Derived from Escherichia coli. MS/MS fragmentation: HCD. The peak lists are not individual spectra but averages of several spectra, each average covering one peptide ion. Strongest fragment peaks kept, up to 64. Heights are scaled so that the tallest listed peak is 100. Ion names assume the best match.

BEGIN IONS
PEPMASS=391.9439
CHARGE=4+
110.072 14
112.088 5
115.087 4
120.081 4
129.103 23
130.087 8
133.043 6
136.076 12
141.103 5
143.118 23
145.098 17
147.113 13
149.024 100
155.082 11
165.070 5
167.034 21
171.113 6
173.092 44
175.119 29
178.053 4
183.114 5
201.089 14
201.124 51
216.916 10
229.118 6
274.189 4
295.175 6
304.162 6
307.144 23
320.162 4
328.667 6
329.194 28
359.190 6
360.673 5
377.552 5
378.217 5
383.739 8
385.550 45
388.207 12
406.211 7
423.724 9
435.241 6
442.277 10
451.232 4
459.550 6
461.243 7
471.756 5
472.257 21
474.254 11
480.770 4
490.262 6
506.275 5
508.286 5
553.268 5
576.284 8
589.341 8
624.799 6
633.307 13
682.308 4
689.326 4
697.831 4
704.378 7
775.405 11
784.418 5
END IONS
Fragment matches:
  307.144 y2
  143.118 a2
  129.103 y1-H2O
  110.072 Imm-H
  147.113 y1
  633.307 y10²⁺
  388.207 y3-H2O
  576.284 y9²⁺
  130.087 y1-NH3
  461.243 y7²⁺
  406.211 y3
  624.799 y10-NH3²⁺
  133.043 Imm-C(cam)
  171.113 b2
  784.418 y6
  697.831 y11²⁺
Putative peptide: VAENTEHHQLVC[+57.0215]K (confidence 99%)
Modified residues: carbamidomethylation on C12
Matched intensity: 23%
Protein's organism: Escherichia coli
Order not shown by the fragments: V1-A2, T5-E6, H8-L10